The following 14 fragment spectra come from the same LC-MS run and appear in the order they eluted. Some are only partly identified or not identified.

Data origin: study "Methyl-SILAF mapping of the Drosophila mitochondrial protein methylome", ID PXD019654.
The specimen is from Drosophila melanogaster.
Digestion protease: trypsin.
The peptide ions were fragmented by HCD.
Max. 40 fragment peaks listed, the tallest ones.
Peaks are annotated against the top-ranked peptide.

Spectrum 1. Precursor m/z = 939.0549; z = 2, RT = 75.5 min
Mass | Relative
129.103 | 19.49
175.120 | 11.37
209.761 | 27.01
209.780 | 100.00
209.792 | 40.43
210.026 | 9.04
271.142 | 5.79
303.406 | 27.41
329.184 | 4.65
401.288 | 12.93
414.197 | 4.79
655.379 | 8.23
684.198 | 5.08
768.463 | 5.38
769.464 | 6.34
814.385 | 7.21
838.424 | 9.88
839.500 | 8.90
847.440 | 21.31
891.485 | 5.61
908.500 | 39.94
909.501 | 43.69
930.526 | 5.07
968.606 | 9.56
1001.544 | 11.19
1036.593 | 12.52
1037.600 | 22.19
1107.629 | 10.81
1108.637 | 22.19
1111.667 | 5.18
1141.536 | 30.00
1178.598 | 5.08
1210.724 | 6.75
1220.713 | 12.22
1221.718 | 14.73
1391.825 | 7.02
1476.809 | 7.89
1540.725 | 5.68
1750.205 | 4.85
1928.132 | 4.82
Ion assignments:
y1 +R: 175.120
y3 +II: 401.288
y8: 908.500
y9 +K: 1036.593
y10 +A: 1107.629
y11 +L: 1220.713
b6: 655.379
b7 +L: 768.463
b8 +A: 839.500
internal ENGL: 414.197
b7 iso1: 769.464
y8 iso1: 909.501
y9 iso1: 1037.600
y10 iso1: 1108.637
y11 iso1: 1221.718
Putative IDs:
* LKENGLLAKPTHGDIIR isolated at M+2, strong, 90%
Explained intensity: 38%
Bond coverage: 6 of 16

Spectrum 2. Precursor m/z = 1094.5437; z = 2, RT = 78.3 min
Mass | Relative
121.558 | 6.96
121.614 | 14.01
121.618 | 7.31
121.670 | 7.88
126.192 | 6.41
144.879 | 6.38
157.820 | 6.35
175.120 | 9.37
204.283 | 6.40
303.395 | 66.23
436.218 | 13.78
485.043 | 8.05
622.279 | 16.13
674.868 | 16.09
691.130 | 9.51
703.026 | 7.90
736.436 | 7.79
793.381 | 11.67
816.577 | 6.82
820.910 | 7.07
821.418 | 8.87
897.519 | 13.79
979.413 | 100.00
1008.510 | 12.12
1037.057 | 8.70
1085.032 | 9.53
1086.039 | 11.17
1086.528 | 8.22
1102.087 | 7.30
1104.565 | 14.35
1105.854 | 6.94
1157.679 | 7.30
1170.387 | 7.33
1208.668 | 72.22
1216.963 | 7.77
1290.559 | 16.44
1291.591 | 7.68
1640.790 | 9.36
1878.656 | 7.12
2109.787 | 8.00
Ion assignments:
y1 +R: 175.120
y4 +SSS: 436.218
y6 +GE: 622.279
y10: 979.413
y13 +PVD: 1290.559
b8: 897.519
b11 +PVD: 1208.668
precursor-H2O 2+: 1085.032
Putative IDs:
* INSIELARPVDGNGEGESSSR isolated at M+1, strong, 90%
Explained intensity: 43%
Bond coverage: 5 of 20

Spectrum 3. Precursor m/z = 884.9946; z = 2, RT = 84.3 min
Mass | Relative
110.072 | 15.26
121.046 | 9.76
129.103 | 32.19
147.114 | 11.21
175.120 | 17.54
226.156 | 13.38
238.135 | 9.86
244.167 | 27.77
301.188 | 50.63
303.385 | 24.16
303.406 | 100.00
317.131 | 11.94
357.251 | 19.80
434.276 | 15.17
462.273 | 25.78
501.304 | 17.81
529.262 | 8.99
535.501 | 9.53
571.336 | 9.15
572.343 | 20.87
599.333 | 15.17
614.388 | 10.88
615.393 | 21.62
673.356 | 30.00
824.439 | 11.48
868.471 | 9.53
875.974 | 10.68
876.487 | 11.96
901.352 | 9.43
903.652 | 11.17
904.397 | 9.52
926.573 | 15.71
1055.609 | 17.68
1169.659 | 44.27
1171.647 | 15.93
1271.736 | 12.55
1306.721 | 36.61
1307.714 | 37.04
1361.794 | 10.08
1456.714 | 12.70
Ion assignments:
y1 +K: 147.114
y2 +P: 244.167
y3 +G: 301.188
y5 +SI: 501.304
y6 +A: 572.343
y9 +LQI: 926.573
y10 +E: 1055.609
y11 +N: 1169.659
y12 +H: 1306.721
b4: 462.273
b5 +H: 599.333
y1-H2O: 129.103
y2-H2O: 226.156
a4: 434.276
a5: 571.336
precursor-NH3 2+: 875.974
immonium H: 110.072
y12 iso1: 1307.714
Putative IDs:
* KAYVHNELQIASIGPK isolated at M+1, very strong, 99%
Explained intensity: 52%
Bond coverage: 9 of 15

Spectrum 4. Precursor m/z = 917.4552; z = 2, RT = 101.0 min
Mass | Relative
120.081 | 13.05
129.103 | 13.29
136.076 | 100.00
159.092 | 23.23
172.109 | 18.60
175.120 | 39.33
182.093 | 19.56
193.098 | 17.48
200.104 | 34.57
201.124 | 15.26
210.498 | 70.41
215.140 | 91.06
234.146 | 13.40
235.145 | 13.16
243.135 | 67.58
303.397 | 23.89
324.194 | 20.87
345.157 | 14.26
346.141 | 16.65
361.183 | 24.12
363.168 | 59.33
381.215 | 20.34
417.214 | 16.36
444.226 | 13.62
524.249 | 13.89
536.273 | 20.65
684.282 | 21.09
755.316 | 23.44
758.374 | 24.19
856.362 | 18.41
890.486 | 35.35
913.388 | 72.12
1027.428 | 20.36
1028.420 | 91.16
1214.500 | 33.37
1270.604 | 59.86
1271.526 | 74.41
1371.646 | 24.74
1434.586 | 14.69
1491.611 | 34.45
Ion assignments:
y2 +SK: 234.146
y6: 758.374
y11: 1270.604
y12 +T: 1371.646
b2 +QA: 200.104
b3 +Y: 363.168
y1-H2O: 129.103
b2-H2O: 182.093
b3-H2O: 345.157
b3-NH3: 346.141
b4-H2O: 444.226
a2: 172.109
immonium F: 120.081
immonium Y: 136.076
Putative IDs:
* QAYVTPDNSVYFDVSK isolated at M+1, strong, 90%
Explained intensity: 32%
Bond coverage: 6 of 15

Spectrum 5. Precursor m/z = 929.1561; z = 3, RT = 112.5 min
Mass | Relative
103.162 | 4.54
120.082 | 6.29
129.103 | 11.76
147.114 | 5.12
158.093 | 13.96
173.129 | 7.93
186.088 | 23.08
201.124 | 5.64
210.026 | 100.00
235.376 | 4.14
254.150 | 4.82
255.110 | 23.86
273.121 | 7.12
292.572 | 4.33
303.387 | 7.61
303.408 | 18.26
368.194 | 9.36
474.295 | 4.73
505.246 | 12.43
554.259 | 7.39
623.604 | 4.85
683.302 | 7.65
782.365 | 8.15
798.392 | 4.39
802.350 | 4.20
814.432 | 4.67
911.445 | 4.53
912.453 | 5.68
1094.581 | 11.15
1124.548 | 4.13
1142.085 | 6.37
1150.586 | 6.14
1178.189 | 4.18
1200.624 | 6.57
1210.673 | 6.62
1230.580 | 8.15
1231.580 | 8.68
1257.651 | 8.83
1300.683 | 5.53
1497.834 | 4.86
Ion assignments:
y1 +K: 147.114
y4 +PTC[+57.0215]: 505.246
y9: 1094.581
y10 +Y: 1257.651
y19 2+: 1150.586
b2 +NA: 186.088
b3 +S: 273.121
y1-H2O: 129.103
b3-H2O: 255.110
b4-H2O: 368.194
a2: 158.093
Putative IDs:
* NASIVDNLDMNVLKYPHINKPTC[+57.0215]K isolated at M+1, strong, 85%
Explained intensity: 33%
Bond coverage: 7 of 23

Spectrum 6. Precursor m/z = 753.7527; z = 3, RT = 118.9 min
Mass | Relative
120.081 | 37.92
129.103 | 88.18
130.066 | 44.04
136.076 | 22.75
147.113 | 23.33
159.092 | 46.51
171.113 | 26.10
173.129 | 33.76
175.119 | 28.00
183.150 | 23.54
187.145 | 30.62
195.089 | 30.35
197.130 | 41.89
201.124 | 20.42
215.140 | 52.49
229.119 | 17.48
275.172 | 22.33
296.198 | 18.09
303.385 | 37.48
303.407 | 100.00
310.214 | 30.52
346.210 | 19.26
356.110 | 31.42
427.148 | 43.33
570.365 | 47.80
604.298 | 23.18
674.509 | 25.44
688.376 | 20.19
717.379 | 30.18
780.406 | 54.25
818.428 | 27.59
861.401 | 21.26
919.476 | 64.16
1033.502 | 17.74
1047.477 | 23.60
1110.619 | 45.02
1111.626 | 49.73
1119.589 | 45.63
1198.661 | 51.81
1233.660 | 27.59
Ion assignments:
y1 +K: 147.113
y2 +Q: 275.172
y3 +A: 346.210
y5 +EE: 604.298
y6 +L: 717.379
y7 +T: 818.428
y8 +T: 919.476
y10 +SI: 1119.589
b2 +IT: 215.140
y1-H2O: 129.103
b2-H2O: 197.130
b3-H2O: 310.214
a2: 187.145
Putative IDs:
* ITLIQQNQSISITTLEEAQK isolated at M+1, strong, 90%
Explained intensity: 35%
Bond coverage: 9 of 19

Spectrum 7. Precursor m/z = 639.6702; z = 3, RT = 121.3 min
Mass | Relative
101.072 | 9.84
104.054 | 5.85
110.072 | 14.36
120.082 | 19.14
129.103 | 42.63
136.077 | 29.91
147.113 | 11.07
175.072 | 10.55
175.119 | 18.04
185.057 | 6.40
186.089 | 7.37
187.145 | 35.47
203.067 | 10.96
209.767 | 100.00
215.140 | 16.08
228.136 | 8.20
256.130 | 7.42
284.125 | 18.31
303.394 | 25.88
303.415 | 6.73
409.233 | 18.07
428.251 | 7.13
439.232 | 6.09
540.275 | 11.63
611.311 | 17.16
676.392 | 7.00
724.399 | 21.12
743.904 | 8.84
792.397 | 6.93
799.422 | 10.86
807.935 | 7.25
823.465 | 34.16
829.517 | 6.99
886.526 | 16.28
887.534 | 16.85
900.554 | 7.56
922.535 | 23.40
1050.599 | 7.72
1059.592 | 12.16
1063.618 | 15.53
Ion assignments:
y1 +R: 175.119
y3 +PH: 409.233
y4 +M: 540.275
y5 +A: 611.311
y6 +L: 724.399
y7 +V: 823.465
y8 +V: 922.535
y9 +H: 1059.592
y13 2+: 743.904
y14 2+ +Q: 807.935
b2 +DS: 203.067
y14-NH3 2+: 799.422
b2-H2O: 185.057
b3-H2O: 284.125
a2: 175.072
immonium Q: 101.072
immonium M: 104.054
immonium H: 110.072
Putative IDs:
* DSVQANIEHVVLAMPHR isolated at M+1, very strong, 99%
Explained intensity: 39%
Bond coverage: 11 of 16

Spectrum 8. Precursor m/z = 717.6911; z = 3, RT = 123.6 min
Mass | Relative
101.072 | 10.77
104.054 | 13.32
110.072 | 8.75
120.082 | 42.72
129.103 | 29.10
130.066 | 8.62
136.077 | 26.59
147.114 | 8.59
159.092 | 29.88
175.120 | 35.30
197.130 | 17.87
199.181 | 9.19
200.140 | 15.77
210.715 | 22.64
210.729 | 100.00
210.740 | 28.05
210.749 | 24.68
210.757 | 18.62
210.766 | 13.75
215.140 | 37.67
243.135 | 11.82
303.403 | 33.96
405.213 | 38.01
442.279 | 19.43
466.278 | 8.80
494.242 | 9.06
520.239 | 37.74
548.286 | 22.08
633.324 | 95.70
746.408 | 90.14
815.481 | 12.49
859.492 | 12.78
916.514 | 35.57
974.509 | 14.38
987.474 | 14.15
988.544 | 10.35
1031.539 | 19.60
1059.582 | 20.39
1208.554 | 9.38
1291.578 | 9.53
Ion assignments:
y1 +R: 175.120
y3 +TE: 405.213
y4 +D: 520.239
y5 +L: 633.324
y6 +L: 746.408
y7 +L: 859.492
y8 +G: 916.514
y9 +D: 1031.539
b4: 466.278
b8: 987.474
b8 2+: 494.242
immonium M: 104.054
immonium H: 110.072
immonium F: 120.082
Putative IDs:
* KVTHC[+57.0215]VFDMDGLLLDTER isolated at M+2, very strong, 99%
Explained intensity: 45%
Bond coverage: 10 of 17

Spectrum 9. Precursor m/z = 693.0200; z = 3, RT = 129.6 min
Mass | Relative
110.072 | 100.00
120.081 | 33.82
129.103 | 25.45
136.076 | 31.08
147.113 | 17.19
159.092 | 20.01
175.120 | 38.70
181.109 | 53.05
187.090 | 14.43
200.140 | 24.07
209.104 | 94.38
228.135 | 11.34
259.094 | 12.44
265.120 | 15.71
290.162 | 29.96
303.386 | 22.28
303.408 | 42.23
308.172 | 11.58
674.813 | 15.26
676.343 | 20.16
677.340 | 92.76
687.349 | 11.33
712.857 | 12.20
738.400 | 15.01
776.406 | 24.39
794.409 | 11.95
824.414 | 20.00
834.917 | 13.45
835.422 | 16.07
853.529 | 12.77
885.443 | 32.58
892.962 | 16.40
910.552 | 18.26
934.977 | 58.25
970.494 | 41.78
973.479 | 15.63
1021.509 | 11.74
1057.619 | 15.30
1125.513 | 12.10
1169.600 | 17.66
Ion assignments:
y1 +R: 175.120
y6: 738.400
y14 2+: 712.857
y16 2+ +ML: 834.917
y17 2+ +T: 885.443
y18 2+ +V: 934.977
y19 2+ +A: 970.494
b2 +HA: 209.104
b3 +V: 308.172
b3-H2O: 290.162
a2: 181.109
precursor-NH3 3+: 687.349
internal GGI: 228.135
internal E[+21.9819]L: 265.120
immonium H: 110.072
immonium Y: 136.076
y16 2+ iso1: 835.422
Putative IDs:
* HAVTMLPGGGIGPELMGYVR plus a sodium ion in place of a proton (+21.982 Da), site not determined, weak, 40%

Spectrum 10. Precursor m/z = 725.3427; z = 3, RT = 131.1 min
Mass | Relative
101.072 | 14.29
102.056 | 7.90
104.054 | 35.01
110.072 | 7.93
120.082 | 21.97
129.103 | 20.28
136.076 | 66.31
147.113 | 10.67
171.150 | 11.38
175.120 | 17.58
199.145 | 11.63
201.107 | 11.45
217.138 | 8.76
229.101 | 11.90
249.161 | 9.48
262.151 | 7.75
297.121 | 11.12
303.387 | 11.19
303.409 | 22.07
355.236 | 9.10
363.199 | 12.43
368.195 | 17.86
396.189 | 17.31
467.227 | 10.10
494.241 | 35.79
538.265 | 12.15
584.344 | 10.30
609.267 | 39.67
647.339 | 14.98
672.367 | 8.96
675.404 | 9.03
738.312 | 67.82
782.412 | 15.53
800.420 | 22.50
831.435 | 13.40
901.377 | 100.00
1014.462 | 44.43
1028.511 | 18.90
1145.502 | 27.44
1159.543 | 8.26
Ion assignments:
y1 +R: 175.120
y2 +S: 262.151
y3 +T: 363.199
y4 +M: 494.241
y5 +D: 609.267
y6 +E: 738.312
y7 +Y: 901.377
y8 +L: 1014.462
y9 +M: 1145.502
b3 +LLQ: 355.236
b5 +QT: 584.344
b7 +SE: 800.420
b9 +PM: 1028.511
b10 +M: 1159.543
b7-H2O: 782.412
internal PM-CO: 201.107
internal PM: 229.101
immonium Q: 101.072
immonium E: 102.056
immonium M: 104.054
immonium Y: 136.076
Putative IDs:
* LLQQTSEPMMLYEDMTSR isolated at M+1, very strong, 99%
Explained intensity: 70%
Bond coverage: 12 of 17

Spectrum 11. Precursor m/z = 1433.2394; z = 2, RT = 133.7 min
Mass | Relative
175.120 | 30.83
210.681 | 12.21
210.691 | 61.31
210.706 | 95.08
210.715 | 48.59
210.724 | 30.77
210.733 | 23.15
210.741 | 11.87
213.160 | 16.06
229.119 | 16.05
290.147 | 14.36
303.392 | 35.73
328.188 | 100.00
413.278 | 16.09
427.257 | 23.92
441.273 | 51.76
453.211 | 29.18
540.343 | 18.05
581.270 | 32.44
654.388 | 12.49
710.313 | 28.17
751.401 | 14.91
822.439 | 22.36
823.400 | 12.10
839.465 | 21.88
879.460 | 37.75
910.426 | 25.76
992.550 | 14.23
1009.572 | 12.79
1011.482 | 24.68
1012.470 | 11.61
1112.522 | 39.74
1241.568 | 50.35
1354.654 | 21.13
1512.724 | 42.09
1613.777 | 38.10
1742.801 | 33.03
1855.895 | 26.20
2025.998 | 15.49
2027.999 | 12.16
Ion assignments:
y1 +R: 175.120
y2 +D: 290.147
y3 +Y: 453.211
y4 +Q: 581.270
y5 +E: 710.313
y6 +L: 823.400
y7 +S: 910.426
y8 +T: 1011.482
y9 +T: 1112.522
y10 +E: 1241.568
y11 +I: 1354.654
y13 +GT: 1512.724
y14 +T: 1613.777
y15 +E: 1742.801
y16 +I: 1855.895
y18 +GI: 2025.998
b2 +LD: 229.119
b3 +V: 328.188
b4 +L: 441.273
b5 +V: 540.343
b6 +N: 654.388
b8 +NA: 839.465
b10 +GI: 1009.572
b7-NH3: 751.401
b8-NH3: 822.439
b9-NH3: 879.460
b10-NH3: 992.550
a4: 413.278
internal VL: 213.160
internal DVLV: 427.257
Putative IDs:
* LDVLVNNAGIIETGTIETTSLEQYDR isolated at M+1, very strong, 99%
Explained intensity: 71%
Bond coverage: 21 of 25

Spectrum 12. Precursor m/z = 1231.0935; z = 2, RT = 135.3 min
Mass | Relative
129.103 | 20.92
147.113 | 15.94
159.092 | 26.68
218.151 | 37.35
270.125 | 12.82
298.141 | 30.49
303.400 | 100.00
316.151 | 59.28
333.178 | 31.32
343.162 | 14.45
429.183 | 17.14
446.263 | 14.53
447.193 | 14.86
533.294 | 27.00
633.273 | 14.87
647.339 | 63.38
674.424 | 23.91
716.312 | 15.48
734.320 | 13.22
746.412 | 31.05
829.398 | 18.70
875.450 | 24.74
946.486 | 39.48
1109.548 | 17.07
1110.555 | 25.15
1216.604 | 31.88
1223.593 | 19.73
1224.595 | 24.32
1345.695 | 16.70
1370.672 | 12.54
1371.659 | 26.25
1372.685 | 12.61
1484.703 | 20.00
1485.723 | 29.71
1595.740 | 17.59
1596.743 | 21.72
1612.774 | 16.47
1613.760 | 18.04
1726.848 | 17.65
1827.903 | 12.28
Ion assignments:
y1 +K: 147.113
y2 +A: 218.151
y3 +D: 333.178
y4 +L: 446.263
y5 +S: 533.294
y6 +N: 647.339
y7 +V: 746.412
y8 +E: 875.450
y9 +A: 946.486
y10 +Y: 1109.548
y11 +N: 1223.593
y12 +F: 1370.672
y13 +N: 1484.703
y14 +Q: 1612.774
b3 +VDT: 316.151
b4 +M: 447.193
b5 +W: 633.273
b6 +T: 734.320
y1-H2O: 129.103
y14-NH3: 1595.740
b3-H2O: 298.141
b4-H2O: 429.183
b6-H2O: 716.312
b7-H2O: 829.398
internal EVN: 343.162
immonium W: 159.092
y10 iso1: 1110.555
y11 iso1: 1224.595
y14-NH3 iso1: 1596.743
Putative IDs:
* VDTMWTLQNFNYAEVNSLDAK isolated at M+2, strong, 95%
Explained intensity: 70%
Bond coverage: 18 of 20

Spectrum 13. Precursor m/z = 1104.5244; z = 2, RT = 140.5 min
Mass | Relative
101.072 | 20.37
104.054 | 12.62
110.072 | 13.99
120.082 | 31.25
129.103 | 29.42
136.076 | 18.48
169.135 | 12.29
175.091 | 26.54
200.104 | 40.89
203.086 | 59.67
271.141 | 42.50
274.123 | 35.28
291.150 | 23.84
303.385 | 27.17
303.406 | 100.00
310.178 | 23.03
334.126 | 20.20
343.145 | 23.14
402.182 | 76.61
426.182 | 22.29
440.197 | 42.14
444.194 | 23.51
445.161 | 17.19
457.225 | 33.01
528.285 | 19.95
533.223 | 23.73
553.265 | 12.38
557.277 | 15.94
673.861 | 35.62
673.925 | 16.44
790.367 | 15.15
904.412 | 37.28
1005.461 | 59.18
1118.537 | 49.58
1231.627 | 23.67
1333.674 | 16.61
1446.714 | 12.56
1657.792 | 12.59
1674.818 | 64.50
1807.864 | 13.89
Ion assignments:
y2 +YK: 310.178
y4 +AF: 528.285
y6 +MM: 790.367
y8 +GG: 904.412
y9 +T: 1005.461
y10 +I: 1118.537
y11 +I: 1231.627
y13 +NT: 1446.714
y15 +PM: 1674.818
b2 +MA: 203.086
b3 +A: 274.123
b4 +Q: 402.182
b5 +M: 533.223
y1-H2O: 129.103
y15-NH3: 1657.792
a2: 175.091
internal AQ: 200.104
internal AAQ: 271.141
internal MMA: 334.126
internal PMN: 343.145
internal PMNT: 444.194
internal PMNTI: 557.277
immonium Q: 101.072
immonium M: 104.054
immonium F: 120.082
immonium Y: 136.076
Putative IDs:
* MAAQMPMNTIITGGMMAFYK isolated at M+1, very strong, 99%
Explained intensity: 68%
Bond coverage: 12 of 19

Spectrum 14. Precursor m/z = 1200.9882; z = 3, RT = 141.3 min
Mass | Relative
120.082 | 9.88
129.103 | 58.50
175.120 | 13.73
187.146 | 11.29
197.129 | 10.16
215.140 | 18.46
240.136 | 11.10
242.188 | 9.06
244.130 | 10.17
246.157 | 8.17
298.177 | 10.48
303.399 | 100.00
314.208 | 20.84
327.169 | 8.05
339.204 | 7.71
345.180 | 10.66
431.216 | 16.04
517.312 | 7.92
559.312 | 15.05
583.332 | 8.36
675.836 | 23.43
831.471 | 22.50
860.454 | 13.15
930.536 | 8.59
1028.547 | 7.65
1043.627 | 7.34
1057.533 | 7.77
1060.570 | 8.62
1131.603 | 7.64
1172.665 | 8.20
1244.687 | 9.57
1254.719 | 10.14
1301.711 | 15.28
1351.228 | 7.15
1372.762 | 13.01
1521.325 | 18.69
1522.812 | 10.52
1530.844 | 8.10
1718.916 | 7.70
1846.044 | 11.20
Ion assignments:
y1 +R: 175.120
y2 +A: 246.157
y5 +GTI: 517.312
y8 +SNL: 831.471
y9 +V: 930.536
y10 +L: 1043.627
y11 +E: 1172.665
y12 +E: 1301.711
y14 +TK: 1530.844
y16 +GM: 1718.916
y28 2+: 1521.325
b2 +IT: 215.140
b4 +TD: 431.216
b5 +K: 559.312
b9: 1028.547
b11 +LI: 1254.719
b2-H2O: 197.129
b3-H2O: 298.177
a2: 187.146
internal TDK-H2O: 327.169
internal TDK: 345.180
internal PLMQL: 583.332
Putative IDs:
* ITTDKPLMQLIIQDTGIGMTKEELVSNLGTIAR isolated at M+1, strong, 85%
Explained intensity: 43%
Bond coverage: 15 of 32